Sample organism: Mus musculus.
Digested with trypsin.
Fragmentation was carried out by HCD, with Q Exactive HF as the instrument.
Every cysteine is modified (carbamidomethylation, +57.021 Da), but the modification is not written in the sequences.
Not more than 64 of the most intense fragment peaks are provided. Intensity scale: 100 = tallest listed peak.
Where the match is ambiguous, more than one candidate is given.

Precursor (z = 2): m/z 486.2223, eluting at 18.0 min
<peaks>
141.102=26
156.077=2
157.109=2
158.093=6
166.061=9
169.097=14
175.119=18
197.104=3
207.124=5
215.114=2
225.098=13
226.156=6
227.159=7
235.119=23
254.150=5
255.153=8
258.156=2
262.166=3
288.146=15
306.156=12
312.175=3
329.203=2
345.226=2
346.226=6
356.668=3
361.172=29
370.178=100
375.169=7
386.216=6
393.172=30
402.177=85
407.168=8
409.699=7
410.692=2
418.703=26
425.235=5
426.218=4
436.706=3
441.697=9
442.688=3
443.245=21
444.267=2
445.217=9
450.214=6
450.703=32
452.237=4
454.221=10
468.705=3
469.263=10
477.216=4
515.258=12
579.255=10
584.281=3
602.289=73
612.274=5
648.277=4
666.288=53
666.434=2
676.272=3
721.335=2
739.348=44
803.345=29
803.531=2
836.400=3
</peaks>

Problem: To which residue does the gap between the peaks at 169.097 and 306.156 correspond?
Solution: Measured gap 137.059 versus residue mass 137.059: a match to histidine (H).

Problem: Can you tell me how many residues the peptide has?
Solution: The peptide is 8 residues long.

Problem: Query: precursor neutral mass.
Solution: By the relation M = (m/z − 1.00728) × 2, M is 970.430 Da.

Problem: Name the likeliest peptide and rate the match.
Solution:
  APHSEQM[+15.9949]R - very high

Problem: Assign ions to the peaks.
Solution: 141.102 (a(2)); 157.109 (y(1)-H2O); 158.093 (y(1)-NH3); 169.097 (b(2)); 175.119 (y(1)); 197.104 (int. HS-CO); 207.124 (int. PH-CO); 225.098 (int. HS); 235.119 (int. PH); 258.156 (y(2)-CH4SO); 288.146 (b(3)-H2O); 306.156 (b(3)); 370.178 (y(6)-CH4SO 2+); 386.216 (y(3)-CH4SO); 393.172 (y(6)-H2O 2+); 402.177 (y(6) 2+); 418.703 (y(7)-CH4SO 2+); 441.697 (y(7)-H2O 2+); 450.214 (y(3)); 450.703 (y(7) 2+); 454.221 (prec-CH4SO 2+); 477.216 (prec-H2O 2+); 515.258 (y(4)-CH4SO); 579.255 (y(4)); 602.289 (y(5)-CH4SO); 648.277 (y(5)-H2O); 666.288 (y(5)); 739.348 (y(6)-CH4SO); 803.345 (y(6)); 836.400 (y(7)-CH4SO)

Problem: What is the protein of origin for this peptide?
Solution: Apolipoprotein A-I (Apoa1, Q00623), residues 187 to 194.